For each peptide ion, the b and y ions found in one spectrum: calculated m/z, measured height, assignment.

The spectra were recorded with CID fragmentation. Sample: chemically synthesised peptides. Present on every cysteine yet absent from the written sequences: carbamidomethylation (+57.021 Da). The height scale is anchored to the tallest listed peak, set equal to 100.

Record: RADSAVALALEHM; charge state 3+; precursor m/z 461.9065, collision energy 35
150.058 6 y1
228.146 1 b2
287.117 10 y2
300.644 12 y5^2
336.177 20 b7^2
343.172 2 b3
357.186 21 y6^2
392.705 100 y7^2
416.160 40 y3
428.238 95 b9^2
430.204 4 b4
442.239 7 y8^2
484.780 34 b10^2
501.242 8 b5
529.244 62 y4
549.301 16 b11^2
578.787 2 y11^2
600.281 76 y5
614.306 4 y12^2
617.831 78 b12^2
671.347 33 b7
713.365 13 y6
784.402 10 y7
855.468 7 b9

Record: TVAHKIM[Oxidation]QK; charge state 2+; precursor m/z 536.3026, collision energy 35
201.123 11 b2
268.149 3 y4^2
272.160 6 b3
275.171 7 y2
332.197 4 y5^2
400.726 30 y6^2
409.219 15 b4
422.207 12 y3
436.245 100 y7^2
463.250 7 b8^2
485.779 10 y8^2
650.398 11 b6
663.386 22 y5
797.434 10 b7
800.445 9 y6
871.482 17 y7
925.492 10 b8

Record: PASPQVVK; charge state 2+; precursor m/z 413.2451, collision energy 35
147.113 6 y1
169.097 31 b2
246.181 5 y2
256.129 16 b3
329.200 2 y6^2
345.250 2 y3
473.308 1 y4
481.241 2 b5
570.361 33 y5
580.309 9 b6
657.393 100 y6
679.377 13 b7
728.430 31 y7

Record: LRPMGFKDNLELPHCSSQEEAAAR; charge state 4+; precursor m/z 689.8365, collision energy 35
246.156 3 y2
249.646 1 b4^2
259.140 1 y5^2
270.192 9 b2
317.193 6 y3
323.661 2 y6^2
351.691 4 b6^2
353.852 3 b9^3
367.245 2 b3
387.691 3 y7^2
388.230 12 y4
391.546 1 b10^3
415.739 3 b7^2
431.207 2 y8^2
434.561 2 b11^3
448.198 3 y12^3
472.255 5 b12^3
473.252 18 b8^2
474.723 5 y9^2
485.893 2 y13^3
498.286 7 b4
504.606 3 b13^3
517.273 17 y5
530.274 11 b9^2
550.292 14 b14^3
555.307 16 b5
566.602 2 y15^3
586.816 14 b10^2
603.636 25 b15^3
604.616 12 y16^3
623.267 19 y11^2
632.647 15 b16^3
642.959 13 y17^3
646.315 35 y6
651.337 18 b11^2
661.657 20 b17^3
671.794 100 y12^2
702.376 18 b6
704.344 7 b18^3
707.879 21 b12^2
728.336 10 y13^2
734.680 6 y19^3
747.358 16 b19^3
753.687 8 y20^3
756.406 14 b13^2
774.374 23 y7
790.372 11 b20^3
792.857 21 y14^2
797.367 13 y21^3
814.051 8 b21^3
824.935 26 b14^2
829.718 24 y22^3
830.471 22 b7
837.730 6 b22^3
849.399 19 y15^2
861.406 28 y8
881.752 4 y23^3
904.950 12 b15^2
906.421 21 y16^2
945.497 4 b8
948.438 25 y9
963.934 23 y17^2
991.982 4 b17^2
1027.982 6 y18^2
1056.012 2 b18^2
1059.540 1 b9
1108.469 16 y10
1120.533 1 b19^2
1245.528 2 y11
1342.580 4 y12
1414.751 1 b12

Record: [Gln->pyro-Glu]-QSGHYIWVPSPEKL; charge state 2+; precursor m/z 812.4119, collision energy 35
260.197 3 y2
393.152 16 b4
486.292 20 y4
556.215 31 b5
573.324 4 y5
669.299 46 b6
670.377 100 y6
682.817 1 b12^2
684.869 2 y11^2
713.380 3 y12^2
746.865 4 b13^2
756.896 7 y13^2
769.445 31 y7
855.378 40 b7
954.447 97 b8
955.525 75 y8
1051.500 3 b9
1068.609 20 y9
1138.532 11 b10
1231.672 13 y10
1364.627 9 b12

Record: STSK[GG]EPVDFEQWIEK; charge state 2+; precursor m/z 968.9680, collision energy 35
389.239 2 y3
518.257 3 b4
575.319 6 y4
647.299 23 b5
703.377 5 y5
831.412 10 y12^2
832.420 7 y6
843.421 10 b7
874.928 20 y13^2
895.915 2 b14^2
925.452 3 y14^2
958.448 4 b8
979.488 12 y7
1094.515 18 y8
1105.516 3 b9
1193.584 2 y9
1234.559 4 b10
1290.636 100 y10
1362.617 5 b11
1419.679 21 y11
1548.697 4 b12
1661.781 6 b13
1790.823 2 b14

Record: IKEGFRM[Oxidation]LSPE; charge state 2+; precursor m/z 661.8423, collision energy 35
242.186 9 b2
245.113 63 y2
332.145 13 y3
371.229 13 b3
374.687 2 y6^2
428.250 4 b4
439.731 4 b7^2
445.229 2 y4
448.221 4 y7^2
476.731 4 y8^2
496.273 13 b8^2
539.789 61 b9^2
541.253 13 y9^2
575.319 17 b5
588.316 100 b10^2
592.265 11 y5
605.300 57 y10^2
731.420 13 b6
748.366 17 y6
878.455 13 b7
895.434 7 y7
952.456 28 y8
991.539 33 b8
1078.571 85 b9
1081.498 54 y9
1175.624 4 b10

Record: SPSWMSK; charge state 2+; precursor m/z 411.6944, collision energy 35
147.113 2 y1
185.092 33 b2
234.145 8 y2
272.124 2 b3
319.652 9 y5^2
365.185 13 y3
368.178 100 y6^2
458.203 2 b4
551.265 16 y4
589.244 4 b5
638.297 71 y5
676.276 2 b6
735.349 7 y6

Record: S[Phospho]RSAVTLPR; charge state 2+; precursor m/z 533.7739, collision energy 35
175.119 3 y1
272.172 13 y2
293.190 2 y5^2
324.107 7 b2
385.256 6 y3
411.139 3 b3
446.718 20 b8^2
450.275 52 y8^2
482.176 7 b4
486.303 100 y4
581.244 7 b5
585.372 12 y5
656.409 3 y6
682.292 3 b6
743.441 18 y7
795.376 7 b7
892.429 3 b8

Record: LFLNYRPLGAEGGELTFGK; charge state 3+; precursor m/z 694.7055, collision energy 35
261.160 8 b2
351.203 1 y3
374.244 2 b3
452.250 3 y4
488.287 2 b4
509.298 3 b8^2
537.808 2 b9^2
565.334 3 y5
573.327 4 b10^2
638.333 16 y13^2
651.350 3 b5
666.359 6 b12^2
716.383 11 y14^2
751.398 4 y7
759.391 3 b14^2
797.915 16 y15^2
807.451 4 b6
808.420 14 y8
815.933 2 b15^2
854.936 39 y16^2
866.457 2 b16^2
911.478 100 y17^2
937.463 3 y9
985.013 7 y18^2
1065.521 3 y11
1145.647 1 b10

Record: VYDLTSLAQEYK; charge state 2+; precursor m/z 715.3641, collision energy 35
263.139 12 b2
310.176 13 y2
378.166 41 b3
439.219 18 y3
491.250 15 b4
567.277 44 y4
584.298 2 y10^2
592.298 23 b5
638.314 83 y5
665.830 7 y11^2
679.330 10 b6
751.398 33 y6
792.414 23 b7
838.430 100 y7
863.451 20 b8
939.478 93 y8
991.509 15 b9
1052.562 24 y9
1120.552 14 b10
1167.589 64 y10
1283.615 17 b11
1330.652 3 y11